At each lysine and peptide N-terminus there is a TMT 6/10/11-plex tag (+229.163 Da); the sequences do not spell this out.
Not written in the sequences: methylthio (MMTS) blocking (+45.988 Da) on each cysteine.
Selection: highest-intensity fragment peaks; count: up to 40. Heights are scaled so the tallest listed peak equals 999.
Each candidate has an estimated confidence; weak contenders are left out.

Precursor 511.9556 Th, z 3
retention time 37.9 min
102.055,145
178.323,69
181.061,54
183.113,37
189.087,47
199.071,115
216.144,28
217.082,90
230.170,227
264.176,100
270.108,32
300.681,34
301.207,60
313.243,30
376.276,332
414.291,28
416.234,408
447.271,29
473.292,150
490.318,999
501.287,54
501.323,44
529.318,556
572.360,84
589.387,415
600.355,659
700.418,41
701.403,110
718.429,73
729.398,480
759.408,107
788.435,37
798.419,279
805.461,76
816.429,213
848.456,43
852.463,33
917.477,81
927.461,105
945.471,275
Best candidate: ADIAESQ[+0.9840]VNK
P(correct): 99%
Chemical formula: C60[13C]8H114N14[15N]2O23
Calculated monoisotopic mass: 1532.8452 Da
Mass error: -0.1 ppm
Share of listed intensity explained: 90%
Residues whose order the peaks leave open: none
Fragment matches: Imm-E 102.055, int ES-CO 189.087, int ES-H2O 199.071, int ES 217.082, whole tag 230.170, b1 301.207, y1 376.276, b2 416.234, y2-NH3 473.292, y2 490.318, a3 501.323, b3 529.318, y3-NH3 572.360, y3 589.387, b4 600.355, y4-H2O 700.418, y4-NH3 701.403, y4 718.429, b5 729.398, y5-NH3 788.435, b6-H2O 798.419, y5 805.461, b6 816.429, y6-NH3 917.477, b7-H2O 927.461, b7 945.471

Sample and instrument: The sample is from Mus musculus. The proteins had been digested by trypsin. Tandem mass spectra were obtained on Orbitrap Fusion Lumos.